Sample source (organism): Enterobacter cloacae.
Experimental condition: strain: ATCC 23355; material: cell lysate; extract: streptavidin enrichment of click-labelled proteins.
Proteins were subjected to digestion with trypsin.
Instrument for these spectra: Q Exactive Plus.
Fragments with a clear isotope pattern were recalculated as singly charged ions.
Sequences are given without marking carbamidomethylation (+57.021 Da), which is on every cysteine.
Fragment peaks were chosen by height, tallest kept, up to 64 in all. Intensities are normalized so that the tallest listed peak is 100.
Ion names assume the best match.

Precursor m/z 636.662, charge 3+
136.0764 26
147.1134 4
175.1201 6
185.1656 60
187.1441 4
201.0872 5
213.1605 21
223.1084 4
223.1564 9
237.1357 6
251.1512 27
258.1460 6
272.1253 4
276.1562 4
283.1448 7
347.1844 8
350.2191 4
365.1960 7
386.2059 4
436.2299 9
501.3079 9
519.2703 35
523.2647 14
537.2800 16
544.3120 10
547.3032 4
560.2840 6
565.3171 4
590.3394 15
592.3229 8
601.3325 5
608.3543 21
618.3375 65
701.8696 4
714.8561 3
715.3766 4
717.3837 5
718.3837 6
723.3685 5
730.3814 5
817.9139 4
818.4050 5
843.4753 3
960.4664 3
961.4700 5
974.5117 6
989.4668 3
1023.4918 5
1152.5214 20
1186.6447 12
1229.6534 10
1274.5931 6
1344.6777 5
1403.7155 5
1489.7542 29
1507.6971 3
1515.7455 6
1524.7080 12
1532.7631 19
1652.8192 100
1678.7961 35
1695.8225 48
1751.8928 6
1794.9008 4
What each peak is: 185.1656 -> a2, 1695.8225 -> y14, 1678.7961 -> y14-17, 136.0764 -> Y immonium, 213.1605 -> b2, 1532.7631 -> y13, 1229.6534 -> y10, 544.3120 -> y4, 1515.7455 -> y13-17, 258.1460 -> y2-18, 723.3685 -> y12^2+, 1344.6777 -> y11, 276.1562 -> y2, 147.1134 -> y1, 1794.9008 -> y15, 714.8561 -> y12-17^2+
Likeliest peptide: LVYSTDTGRIEEPK[+43.0058]EK
Estimated confidence: likely, 80%
Observed mass: 1906.964 Da